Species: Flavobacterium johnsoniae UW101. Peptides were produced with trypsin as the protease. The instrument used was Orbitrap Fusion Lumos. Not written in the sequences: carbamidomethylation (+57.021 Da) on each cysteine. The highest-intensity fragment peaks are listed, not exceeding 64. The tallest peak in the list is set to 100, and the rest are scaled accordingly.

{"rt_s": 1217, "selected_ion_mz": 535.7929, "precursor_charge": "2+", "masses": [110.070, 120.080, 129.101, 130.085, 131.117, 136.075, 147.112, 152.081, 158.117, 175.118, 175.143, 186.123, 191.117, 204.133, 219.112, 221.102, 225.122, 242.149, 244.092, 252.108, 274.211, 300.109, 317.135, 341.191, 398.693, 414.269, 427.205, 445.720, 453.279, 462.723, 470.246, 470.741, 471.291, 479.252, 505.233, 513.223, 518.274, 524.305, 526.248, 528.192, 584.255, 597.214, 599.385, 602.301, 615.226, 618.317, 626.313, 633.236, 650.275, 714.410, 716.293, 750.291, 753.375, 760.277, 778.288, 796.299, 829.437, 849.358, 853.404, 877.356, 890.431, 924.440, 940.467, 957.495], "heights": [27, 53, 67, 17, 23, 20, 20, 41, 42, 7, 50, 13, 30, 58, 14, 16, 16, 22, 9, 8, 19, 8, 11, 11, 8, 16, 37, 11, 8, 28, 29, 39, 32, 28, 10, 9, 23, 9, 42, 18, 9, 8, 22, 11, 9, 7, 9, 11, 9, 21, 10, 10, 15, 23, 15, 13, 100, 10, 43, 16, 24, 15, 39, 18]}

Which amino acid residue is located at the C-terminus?
Lysine [K].

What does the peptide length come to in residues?
10 residues in total.

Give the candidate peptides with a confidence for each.
#1 IQDN[Deamidated]KGPLGK (99%)

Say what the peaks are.
147.112	y1 +K
204.133	y2 +G
414.269	y4 +PL
471.291	y5 +G
599.385	y6 +K
714.410	y7 +N[Deamidated]
829.437	y8 +D
957.495	y9 +Q
479.252	y9^2
242.149	b2 +IQ
129.101	y1-H2O
130.085	y1-NH3
186.123	y2-H2O
940.467	y9-NH3
470.246	y9-H2O^2
470.741	y9-NH3^2
225.122	b2-NH3